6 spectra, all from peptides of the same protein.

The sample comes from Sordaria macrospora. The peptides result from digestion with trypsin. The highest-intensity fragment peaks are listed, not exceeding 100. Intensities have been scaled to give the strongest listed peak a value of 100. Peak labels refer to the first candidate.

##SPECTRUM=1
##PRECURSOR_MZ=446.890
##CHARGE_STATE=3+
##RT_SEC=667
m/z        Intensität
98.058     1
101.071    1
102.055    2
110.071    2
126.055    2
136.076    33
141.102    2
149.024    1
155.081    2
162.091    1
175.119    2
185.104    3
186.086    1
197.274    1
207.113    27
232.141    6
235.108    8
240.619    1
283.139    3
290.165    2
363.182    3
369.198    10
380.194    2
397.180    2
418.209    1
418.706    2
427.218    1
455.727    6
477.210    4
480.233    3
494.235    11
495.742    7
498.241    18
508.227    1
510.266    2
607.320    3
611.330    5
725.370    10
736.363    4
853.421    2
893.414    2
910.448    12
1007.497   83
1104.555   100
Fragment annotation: 175.119 [y1], 232.141 [y2], 369.198 [y3], 185.104 [y3(2+)], 498.241 [y4], 611.330 [y5], 725.370 [y6], 853.421 [y7], 427.218 [y7(2+)], 910.448 [y8], 455.727 [y8(2+)], 1007.497 [y9], 1104.555 [y10], 235.108 [b2], 480.233 [y4-H2O], 240.619 [y4-H2O(2+)], 418.209 [y7-H2O(2+)], 418.706 [y7-NH3(2+)], 893.414 [y8-NH3], 495.742 [y9-NH3(2+)], 207.113 [a2], 155.081 [int PG], 186.086 [int GQ], 283.139 [int PGQ], 380.194 [int IEH], 397.180 [int PGQN], 494.235 [int NIEH], 510.266 [int PGQNI], 607.320 [int PPGQNI], 101.071 [Q immonium], 102.055 [E immonium], 110.071 [H immonium], 136.076 [Y immonium]
Likeliest peptide: YAPPGQNIEHGR
Assignment confidence: firm
Competing matches: n/a

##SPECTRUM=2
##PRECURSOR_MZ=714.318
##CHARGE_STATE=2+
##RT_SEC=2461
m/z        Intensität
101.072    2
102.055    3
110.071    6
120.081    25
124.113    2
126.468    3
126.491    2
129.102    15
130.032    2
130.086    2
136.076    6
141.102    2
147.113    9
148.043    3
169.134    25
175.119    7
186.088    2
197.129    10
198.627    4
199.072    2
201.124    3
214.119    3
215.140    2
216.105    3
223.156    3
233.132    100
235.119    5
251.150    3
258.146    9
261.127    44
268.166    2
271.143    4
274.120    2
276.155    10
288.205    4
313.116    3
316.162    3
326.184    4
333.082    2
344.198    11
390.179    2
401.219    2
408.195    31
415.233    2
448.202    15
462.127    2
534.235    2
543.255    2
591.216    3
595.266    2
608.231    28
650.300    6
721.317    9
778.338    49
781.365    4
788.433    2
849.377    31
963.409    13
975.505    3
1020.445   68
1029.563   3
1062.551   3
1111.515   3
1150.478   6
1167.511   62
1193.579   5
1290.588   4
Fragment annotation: 147.113 [y1], 276.155 [y2], 448.202 [y4], 608.231 [y5], 721.317 [y6], 778.338 [y7], 849.377 [y8], 963.409 [y9], 1020.445 [y10], 1167.511 [y11], 261.127 [b2], 408.195 [b3], 650.300 [b6], 129.102 [y1-H2O], 130.086 [y1-NH3], 258.146 [y2-H2O], 1150.478 [y11-NH3], 197.129 [b2-CH4SO], 344.198 [b3-CH4SO], 390.179 [b3-H2O], 401.219 [b4-CH4SO], 233.132 [a2], 186.088 [int NA], 274.120 [int LC[+57.0215]], 462.127 [int C[+57.0215]GDE], 102.055 [E immonium], 120.081 [F immonium]
Likeliest peptide: M[+15.9949]LFGNAGLC[+57.0215]GDEK
Assignment confidence: firm
Competing matches: n/a

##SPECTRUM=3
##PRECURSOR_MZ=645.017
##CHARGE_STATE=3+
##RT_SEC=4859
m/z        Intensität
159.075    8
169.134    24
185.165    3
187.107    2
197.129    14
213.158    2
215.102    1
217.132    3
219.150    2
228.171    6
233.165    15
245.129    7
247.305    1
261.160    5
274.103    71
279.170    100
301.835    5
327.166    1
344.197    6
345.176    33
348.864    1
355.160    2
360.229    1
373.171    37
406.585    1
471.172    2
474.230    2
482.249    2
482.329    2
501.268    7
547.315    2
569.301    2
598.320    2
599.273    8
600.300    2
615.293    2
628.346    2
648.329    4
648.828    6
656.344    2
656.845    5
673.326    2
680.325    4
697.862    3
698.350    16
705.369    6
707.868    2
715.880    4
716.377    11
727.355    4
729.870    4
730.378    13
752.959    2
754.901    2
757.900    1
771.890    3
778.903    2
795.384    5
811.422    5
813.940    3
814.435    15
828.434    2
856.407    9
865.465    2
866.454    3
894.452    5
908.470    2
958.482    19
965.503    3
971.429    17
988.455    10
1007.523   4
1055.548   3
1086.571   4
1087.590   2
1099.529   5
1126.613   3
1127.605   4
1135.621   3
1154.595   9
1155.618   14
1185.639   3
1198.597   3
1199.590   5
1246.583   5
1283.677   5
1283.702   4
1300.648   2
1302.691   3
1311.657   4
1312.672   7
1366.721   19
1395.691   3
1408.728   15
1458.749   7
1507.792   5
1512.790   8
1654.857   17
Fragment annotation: 279.170 [y2], 159.075 [b2], 274.103 [b3], 373.171 [b4], 501.268 [b5], 598.320 [b6], 727.355 [b7], 856.407 [b8], 971.429 [b9], 1099.529 [b10], 1198.597 [b11], 1311.657 [b12], 656.344 [b12(2+)], 1458.749 [b13], 729.870 [b13(2+)], 1654.857 [b15], 261.160 [y2-H2O], 360.229 [y3-H2O], 355.160 [b4-H2O], 345.176 [a4], 1283.677 [a12], 344.197 [int FPV], 471.172 [int PEED], 1199.590 [b11 13C]
Likeliest peptide: TGDVKPEEDKVLFPVFL
Assignment confidence: firm
Competing matches: n/a

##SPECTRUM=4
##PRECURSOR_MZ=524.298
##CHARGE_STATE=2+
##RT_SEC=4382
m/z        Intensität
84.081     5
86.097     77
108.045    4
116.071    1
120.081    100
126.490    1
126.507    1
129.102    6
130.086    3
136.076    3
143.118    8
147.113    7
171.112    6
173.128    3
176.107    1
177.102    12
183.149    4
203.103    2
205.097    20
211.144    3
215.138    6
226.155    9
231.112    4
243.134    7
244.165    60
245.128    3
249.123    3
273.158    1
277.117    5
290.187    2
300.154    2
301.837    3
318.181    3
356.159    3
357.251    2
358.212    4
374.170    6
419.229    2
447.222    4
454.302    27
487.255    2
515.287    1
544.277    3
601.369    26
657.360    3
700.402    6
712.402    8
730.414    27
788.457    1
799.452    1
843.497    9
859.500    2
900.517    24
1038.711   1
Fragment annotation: 147.113 [y1], 244.165 [y2], 357.251 [y3], 454.302 [y4], 601.369 [y5], 730.414 [y6], 843.497 [y7], 900.517 [y8], 205.097 [b2], 318.181 [b3], 447.222 [b4], 129.102 [y1-H2O], 130.086 [y1-NH3], 226.155 [y2-H2O], 712.402 [y6-H2O], 177.102 [a2], 290.187 [a3], 419.229 [a4], 515.287 [precursor-H2O(2+)], 143.118 [int GI-CO], 171.112 [int GI], 183.149 [int PL-CO], 211.144 [int PL], 215.138 [int IE-CO], 243.134 [int IE], 245.128 [int FP], 249.123 [int EF-CO], 277.117 [int EF], 300.154 [int GIE], 356.159 [int EFP-H2O], 358.212 [int FPL], 374.170 [int EFP], 487.255 [int IEFP], 84.081 [K-NH3 immonium], 86.097 [L/I immonium], 120.081 [F immonium]
Likeliest peptide: FGIEFPLPK
Assignment confidence: firm
Competing matches: n/a

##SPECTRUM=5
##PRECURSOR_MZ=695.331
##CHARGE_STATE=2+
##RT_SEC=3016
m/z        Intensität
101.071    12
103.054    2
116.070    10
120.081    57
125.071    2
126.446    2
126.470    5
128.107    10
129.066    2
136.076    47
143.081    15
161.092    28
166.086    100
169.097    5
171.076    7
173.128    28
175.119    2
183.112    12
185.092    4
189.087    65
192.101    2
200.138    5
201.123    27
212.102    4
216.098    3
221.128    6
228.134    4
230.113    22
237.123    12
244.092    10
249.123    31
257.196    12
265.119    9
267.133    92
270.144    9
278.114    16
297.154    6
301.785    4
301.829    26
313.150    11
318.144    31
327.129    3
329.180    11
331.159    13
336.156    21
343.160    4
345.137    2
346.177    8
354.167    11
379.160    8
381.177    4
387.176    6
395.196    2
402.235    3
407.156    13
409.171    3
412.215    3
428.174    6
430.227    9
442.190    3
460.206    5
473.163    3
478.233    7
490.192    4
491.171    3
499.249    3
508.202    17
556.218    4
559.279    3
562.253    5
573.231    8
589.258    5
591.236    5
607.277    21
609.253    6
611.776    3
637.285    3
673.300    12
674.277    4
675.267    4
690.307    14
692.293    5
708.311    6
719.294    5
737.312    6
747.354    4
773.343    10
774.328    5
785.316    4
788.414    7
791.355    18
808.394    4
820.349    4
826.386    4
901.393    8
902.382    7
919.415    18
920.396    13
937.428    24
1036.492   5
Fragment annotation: 166.086 [y1], 267.133 [y2], 354.167 [y3], 201.123 [b2], 478.233 [b4], 607.277 [b5], 708.311 [b6], 937.428 [b8], 1036.492 [b9], 249.123 [y2-H2O], 336.156 [y3-H2O], 183.112 [b2-H2O], 346.177 [b3-H2O], 589.258 [b5-H2O], 690.307 [b6-H2O], 791.355 [b7-H2O], 919.415 [b8-H2O], 920.396 [b8-NH3], 173.128 [a2], 161.092 [int ST-CO], 171.076 [int ST-H2O], 189.087 [int ST], 200.138 [int QV-CO], 212.102 [int TQ-H2O], 216.098 [int NE-CO], 228.134 [int QV], 230.113 [int TQ], 237.123 [int TY-CO], 244.092 [int NE], 265.119 [int TY], 278.114 [int YN], 313.150 [int TTQ-H2O], 329.180 [int TQV], 331.159 [int TTQ], 379.160 [int TYN], 407.156 [int YNE], 430.227 [int TTQV], 460.206 [int ETTQ], 508.202 [int TYNE], 101.071 [Q immonium], 120.081 [F immonium], 136.076 [Y immonium]
Likeliest peptide: VTYNETTQVSTF
Assignment confidence: firm
Competing matches: n/a

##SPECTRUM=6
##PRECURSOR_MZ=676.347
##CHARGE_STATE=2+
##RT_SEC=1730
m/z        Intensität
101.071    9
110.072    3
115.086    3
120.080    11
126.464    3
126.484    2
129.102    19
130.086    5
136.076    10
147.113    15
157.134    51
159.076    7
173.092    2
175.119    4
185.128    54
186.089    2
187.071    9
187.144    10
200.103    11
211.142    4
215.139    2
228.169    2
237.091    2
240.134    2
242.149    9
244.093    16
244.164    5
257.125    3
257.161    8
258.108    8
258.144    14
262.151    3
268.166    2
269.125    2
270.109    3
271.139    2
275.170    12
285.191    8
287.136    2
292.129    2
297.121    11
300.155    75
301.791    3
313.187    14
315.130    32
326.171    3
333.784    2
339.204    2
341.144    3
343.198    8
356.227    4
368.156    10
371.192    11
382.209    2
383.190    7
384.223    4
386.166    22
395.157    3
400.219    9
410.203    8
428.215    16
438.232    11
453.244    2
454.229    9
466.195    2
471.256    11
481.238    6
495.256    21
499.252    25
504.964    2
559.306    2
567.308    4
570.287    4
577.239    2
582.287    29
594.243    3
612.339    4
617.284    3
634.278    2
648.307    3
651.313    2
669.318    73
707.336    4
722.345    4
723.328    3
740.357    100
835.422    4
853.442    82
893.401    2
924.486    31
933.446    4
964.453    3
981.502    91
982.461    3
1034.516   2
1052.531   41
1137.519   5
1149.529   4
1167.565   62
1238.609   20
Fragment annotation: 147.113 [y1], 275.170 [y2], 438.232 [y3], 495.256 [y4], 582.287 [y5], 669.318 [y6], 740.357 [y7], 853.442 [y8], 924.486 [y9], 981.502 [y10], 1052.531 [y11], 1167.565 [y12], 1238.609 [y13], 185.128 [b2], 300.155 [b3], 371.192 [b4], 428.215 [b5], 499.252 [b6], 612.339 [b7], 129.102 [y1-H2O], 130.086 [y1-NH3], 257.161 [y2-H2O], 258.144 [y2-NH3], 651.313 [y6-H2O], 722.345 [y7-H2O], 723.328 [y7-NH3], 835.422 [y8-H2O], 454.229 [y9-NH3(2+)], 1034.516 [y11-H2O], 410.203 [b5-H2O], 481.238 [b6-H2O], 157.134 [a2], 343.198 [a4], 400.219 [a5], 471.256 [a6], 159.076 [int AS], 187.071 [int AD], 200.103 [int AGA], 242.149 [int GAL], 244.093 [int DAG], 258.108 [int ADA], 292.129 [int YQ], 313.187 [int AGAL], 315.130 [int ADAG], 395.157 [int SSGY], 101.071 [Q immonium], 136.076 [Y immonium]
Likeliest peptide: IADAGALASSGYQK
Assignment confidence: firm
Competing matches: n/a

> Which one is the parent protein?
Aminopeptidase (SMACR_00380, A0A8S8ZP02).

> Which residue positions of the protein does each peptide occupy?
VTYNETTQVSTF (182-193), YAPPGQNIEHGR (329-340), FGIEFPLPK (357-365), TGDVKPEEDKVLFPVFL (587-603), IADAGALASSGYQK (672-685), MLFGNAGLCGDEK (763-775).

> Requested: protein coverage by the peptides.
They cover 8% of the protein, 77 of its 972 residues.